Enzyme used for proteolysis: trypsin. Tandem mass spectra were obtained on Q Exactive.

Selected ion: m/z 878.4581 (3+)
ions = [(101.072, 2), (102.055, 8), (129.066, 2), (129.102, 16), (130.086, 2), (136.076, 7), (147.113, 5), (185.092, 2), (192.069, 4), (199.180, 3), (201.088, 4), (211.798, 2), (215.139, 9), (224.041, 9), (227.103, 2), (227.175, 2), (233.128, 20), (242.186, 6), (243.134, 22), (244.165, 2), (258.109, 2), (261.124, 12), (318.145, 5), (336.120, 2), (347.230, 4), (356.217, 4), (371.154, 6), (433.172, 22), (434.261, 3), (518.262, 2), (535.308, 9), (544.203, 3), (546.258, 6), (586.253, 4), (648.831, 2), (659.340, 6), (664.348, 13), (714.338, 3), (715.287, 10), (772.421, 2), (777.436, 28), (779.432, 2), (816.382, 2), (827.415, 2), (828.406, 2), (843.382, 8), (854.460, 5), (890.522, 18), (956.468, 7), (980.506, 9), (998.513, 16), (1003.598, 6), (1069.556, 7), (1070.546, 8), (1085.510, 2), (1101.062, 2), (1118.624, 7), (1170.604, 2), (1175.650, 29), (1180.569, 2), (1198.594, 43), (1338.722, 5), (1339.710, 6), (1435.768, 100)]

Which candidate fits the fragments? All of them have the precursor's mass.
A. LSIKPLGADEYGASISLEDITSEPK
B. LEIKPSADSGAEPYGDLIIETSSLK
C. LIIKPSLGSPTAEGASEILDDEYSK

Candidate B. Matched b and y ions per candidate: 3 for A, 18 for B and 2 for C.

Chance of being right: 0.99
Peak assignments: 147.113 is y1; 347.230 is y3; 434.261 is y4; 535.308 is y5; 664.348 is y6; 777.436 is y7; 890.522 is y8; 1003.598 is y9; 1118.624 is y10; 1175.650 is y11; 1338.722 is y12; 1435.768 is y13; 243.134 is b2; 356.217 is b3; 854.460 is b8; 998.513 is b10; 1069.556 is b11; 1198.594 is b12; 129.102 is y1-H2O; 130.086 is y1-NH3; 242.186 is y2-H2O; 980.506 is b10-H2O; 215.139 is a2; 1170.604 is a12; 101.072 is int(GA-CO); 129.066 is int(GA); 185.092 is int(PS); 199.180 is int(LI-CO); 201.088 is int(AE); 227.103 is int(EP); 227.175 is int(LI); 233.128 is int(PY-CO); 258.109 is int(GAE); 261.124 is int(PY); 318.145 is int(PYG); 336.120 is int(YGD); 371.154 is int(PSAD); 433.172 is int(PYGD); 546.258 is int(PYGDL); 659.340 is int(PYGDLI); 102.055 is immonium E; 136.076 is immonium Y